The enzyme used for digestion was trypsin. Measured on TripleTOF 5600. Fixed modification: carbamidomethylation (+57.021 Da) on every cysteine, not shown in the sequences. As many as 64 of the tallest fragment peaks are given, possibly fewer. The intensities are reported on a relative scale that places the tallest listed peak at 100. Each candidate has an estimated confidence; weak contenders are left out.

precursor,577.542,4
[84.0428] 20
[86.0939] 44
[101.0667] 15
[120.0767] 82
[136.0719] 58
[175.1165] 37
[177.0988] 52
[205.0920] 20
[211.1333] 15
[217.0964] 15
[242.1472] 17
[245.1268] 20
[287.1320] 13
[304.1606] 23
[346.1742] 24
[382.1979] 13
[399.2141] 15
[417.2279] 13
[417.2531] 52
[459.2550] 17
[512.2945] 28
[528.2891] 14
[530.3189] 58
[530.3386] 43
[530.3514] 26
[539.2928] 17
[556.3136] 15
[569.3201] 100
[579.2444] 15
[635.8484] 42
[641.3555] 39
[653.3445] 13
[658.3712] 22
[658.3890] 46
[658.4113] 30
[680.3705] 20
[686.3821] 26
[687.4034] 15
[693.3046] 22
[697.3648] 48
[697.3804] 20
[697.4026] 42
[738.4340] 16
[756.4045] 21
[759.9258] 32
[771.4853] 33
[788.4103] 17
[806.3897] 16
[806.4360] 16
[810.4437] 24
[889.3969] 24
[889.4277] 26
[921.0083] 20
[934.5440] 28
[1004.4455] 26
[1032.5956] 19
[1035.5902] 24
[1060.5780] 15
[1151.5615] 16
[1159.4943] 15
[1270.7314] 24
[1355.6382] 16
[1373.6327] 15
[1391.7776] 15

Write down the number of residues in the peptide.
Its length is 19 residues.

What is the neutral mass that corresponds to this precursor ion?
Subtract 1.00728 from the m/z and multiply the result by 4: 2306.139 Da.

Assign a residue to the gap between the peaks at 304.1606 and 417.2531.
Difference 113.0925, in line with leucine or isoleucine (L/I) (residue mass 113.0841).

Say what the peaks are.
175.1165 y1 +R, 304.1606 y2 +E, 417.2531 y3 +L, 530.3386 y4 +L, 658.3890 y5 +Q, 771.4853 y6 +L, 934.5440 y7 +Y, 1035.5902 y8 +T, 1391.7776 y11 +ENL, 921.0083 y15(2+), 1159.4943 b10, 1373.6327 b12 +LT, 889.4277 b15(2+) +YLQ, 287.1320 y2-NH3, 641.3555 y5-NH3, 459.2550 y7-NH3(2+), 756.4045 y12-NH3(2+), 806.4360 y13-H2O(2+), 1355.6382 b12-H2O, 177.0988 a2, 693.3046 internal PNTHEN, 86.0939 L/I immonium

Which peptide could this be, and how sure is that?
1. GFFDPNTHENLTYLQLLER, 99%

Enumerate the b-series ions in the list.
b10, b12 and b15.

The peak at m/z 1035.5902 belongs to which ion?
The annotation at m/z 1035.5902 is y8, which stands for the last 8 residues (TYLQLLER), charge 1+.